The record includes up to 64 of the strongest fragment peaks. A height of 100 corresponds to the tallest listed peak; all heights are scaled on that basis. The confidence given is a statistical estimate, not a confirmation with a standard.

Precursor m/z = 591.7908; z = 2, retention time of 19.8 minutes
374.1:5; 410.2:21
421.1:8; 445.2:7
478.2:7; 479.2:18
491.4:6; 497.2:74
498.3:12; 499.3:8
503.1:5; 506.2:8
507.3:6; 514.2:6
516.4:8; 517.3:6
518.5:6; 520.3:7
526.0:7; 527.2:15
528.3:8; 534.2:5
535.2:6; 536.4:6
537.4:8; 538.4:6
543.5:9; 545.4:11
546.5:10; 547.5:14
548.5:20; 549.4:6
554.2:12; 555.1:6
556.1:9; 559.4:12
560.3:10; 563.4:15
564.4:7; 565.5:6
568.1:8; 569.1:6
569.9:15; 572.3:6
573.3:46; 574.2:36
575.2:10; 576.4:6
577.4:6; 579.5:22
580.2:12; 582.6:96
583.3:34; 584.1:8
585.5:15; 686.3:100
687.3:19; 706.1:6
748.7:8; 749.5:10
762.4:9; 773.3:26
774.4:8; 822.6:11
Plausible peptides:
  LAGPASPPAGGSSGG: 60%
Fragment ions: y6 (421.1), y9 (686.3), y10 (773.3), b5 (410.2), b6 (497.2), b9 (762.4), b6-H2O (479.2), precursor-H2O++ (582.6), b6 iso1 (498.3), y9 iso1 (687.3), y10 iso1 (774.4)

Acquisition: The sample: run type: standard; material: synthetic tryptic peptide pool. MS2 spectra: CID, acquired on Orbitrap Fusion ETD. Expect fragment mass errors of up to 0.5 m/z. Sample: chemically synthesised peptides.